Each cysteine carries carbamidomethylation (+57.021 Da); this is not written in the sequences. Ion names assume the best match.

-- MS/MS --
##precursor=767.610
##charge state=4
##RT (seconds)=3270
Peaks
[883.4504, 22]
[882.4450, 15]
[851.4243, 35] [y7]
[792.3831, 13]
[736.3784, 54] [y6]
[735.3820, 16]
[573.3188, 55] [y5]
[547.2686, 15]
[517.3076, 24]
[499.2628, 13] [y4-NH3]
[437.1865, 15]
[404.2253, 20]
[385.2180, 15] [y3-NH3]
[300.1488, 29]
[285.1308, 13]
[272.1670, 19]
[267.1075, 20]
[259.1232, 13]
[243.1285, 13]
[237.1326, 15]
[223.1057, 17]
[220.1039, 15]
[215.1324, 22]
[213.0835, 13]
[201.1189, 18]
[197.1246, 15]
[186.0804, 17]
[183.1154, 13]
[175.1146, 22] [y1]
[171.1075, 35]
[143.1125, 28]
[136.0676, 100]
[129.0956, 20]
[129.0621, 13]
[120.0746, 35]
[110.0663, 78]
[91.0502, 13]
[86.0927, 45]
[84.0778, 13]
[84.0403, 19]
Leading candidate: SMADHVQAM(+15.99)LAFHEMGVPTFDYGNNIR, less likely / SMADHVQAMLAFHEM(+15.99)GVPTFDYGNNIR, less likely / SM(+15.99)ADHVQAMLAFHEMGVPTFDYGNNIR, less likely

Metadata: Protein cleavage by trypsin.